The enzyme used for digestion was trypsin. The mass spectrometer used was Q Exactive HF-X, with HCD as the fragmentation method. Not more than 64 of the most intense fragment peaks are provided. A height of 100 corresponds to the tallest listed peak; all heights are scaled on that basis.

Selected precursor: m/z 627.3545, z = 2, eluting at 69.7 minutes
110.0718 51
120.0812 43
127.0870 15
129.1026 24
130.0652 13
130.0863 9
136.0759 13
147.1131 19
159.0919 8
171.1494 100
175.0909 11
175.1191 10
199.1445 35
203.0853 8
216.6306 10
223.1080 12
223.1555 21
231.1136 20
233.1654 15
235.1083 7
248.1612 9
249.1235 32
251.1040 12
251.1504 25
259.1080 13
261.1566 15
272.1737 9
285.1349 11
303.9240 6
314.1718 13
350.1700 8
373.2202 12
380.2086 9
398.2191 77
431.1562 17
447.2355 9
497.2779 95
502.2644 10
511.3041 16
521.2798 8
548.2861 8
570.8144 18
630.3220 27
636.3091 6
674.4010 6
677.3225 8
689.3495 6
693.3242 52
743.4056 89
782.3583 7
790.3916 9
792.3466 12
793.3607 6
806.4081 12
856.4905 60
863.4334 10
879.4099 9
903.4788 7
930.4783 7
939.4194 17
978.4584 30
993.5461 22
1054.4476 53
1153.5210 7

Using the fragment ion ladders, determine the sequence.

Neutral mass 1252.694 Da (precursor m/z 627.3545, 2+).

In the y series, reading runs from the C-terminus and begins at water plus a proton (19.018):
y1 175.1191: +156.1013 = R
y2 272.1737: +97.0546 = P
y3 373.2202: +101.0465 = T
y4 502.2644: +129.0442 = E
y5 630.3220: +128.0576 = Q
y6 743.4056: +113.0836 = L/I
y7 856.4905: +113.0849 = L/I
y8 993.5461: +137.0556 = H
Step from the final y ion to the whole peptide (MH+): 260.16 = tentatively F + L/I, order unknown

b-ion ladder, read starting at the N-terminus, from a single proton (1.007):
b 398.2191: +397.2118 = an unassigned stretch
b 511.3041: +113.0850 = L/I

These steps get as far as <gap 260.16>HLLQETPR, leaving the gaps open. Mass does not tell L from I, so L stands for either.

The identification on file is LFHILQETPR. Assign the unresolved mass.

260.16 Da is LF, whose residues add up to 260.152.
Peptide mass: 1252.693 Da (calculated).

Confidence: 99%
Ion assignments: 110.0718 is H immonium; 120.0812 is F immonium; 175.1191 is y1; 223.1555 is int(HI-CO); 233.1654 is a2; 251.1504 is int(HI); 272.1737 is y2; 285.1349 is int(FH); 373.2202 is y3; 380.2086 is b3-H2O; 398.2191 is b3; 497.2779 is y8(2+); 502.2644 is y4; 511.3041 is b4; 570.8144 is y9(2+); 630.3220 is y5; 743.4056 is y6; 856.4905 is y7; 993.5461 is y8